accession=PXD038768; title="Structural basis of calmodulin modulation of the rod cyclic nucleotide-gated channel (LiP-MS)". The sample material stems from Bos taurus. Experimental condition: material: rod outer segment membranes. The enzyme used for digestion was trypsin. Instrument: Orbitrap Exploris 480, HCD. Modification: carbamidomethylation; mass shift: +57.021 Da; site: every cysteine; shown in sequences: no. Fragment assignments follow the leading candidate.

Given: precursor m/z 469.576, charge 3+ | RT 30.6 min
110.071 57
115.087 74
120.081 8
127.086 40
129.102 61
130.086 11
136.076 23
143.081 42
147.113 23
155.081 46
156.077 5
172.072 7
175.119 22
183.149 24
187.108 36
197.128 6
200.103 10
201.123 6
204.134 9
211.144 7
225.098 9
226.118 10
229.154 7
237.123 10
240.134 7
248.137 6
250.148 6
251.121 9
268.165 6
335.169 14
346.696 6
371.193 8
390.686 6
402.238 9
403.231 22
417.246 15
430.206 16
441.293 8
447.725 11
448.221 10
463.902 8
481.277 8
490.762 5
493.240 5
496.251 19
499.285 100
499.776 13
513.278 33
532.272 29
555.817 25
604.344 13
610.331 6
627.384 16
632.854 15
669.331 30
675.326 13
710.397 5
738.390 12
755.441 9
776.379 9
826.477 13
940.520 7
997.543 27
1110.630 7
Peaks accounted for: 175.119: y1 +R; 417.246: y3 +LE; 532.272: y4 +D; 669.331: y5 +H; 335.169: y5(2+); 447.725: y7(2+) +PQ; 513.278: b4; 610.331: b5 +P; 738.390: b6 +Q; 390.686: y6-17(2+); 496.251: b4-17; 248.137: b4-18(2+); 710.397: a6; 463.902: precursor-17(3+); 110.071: imm H
Proposed peptide: QLRDPQHDLER
Probability: 0.99
Explained intensity: 24% | Cleavages seen: 6 of 10 | Neutral mass: 1405.706 Da | Specificity: one end was not made by the enzyme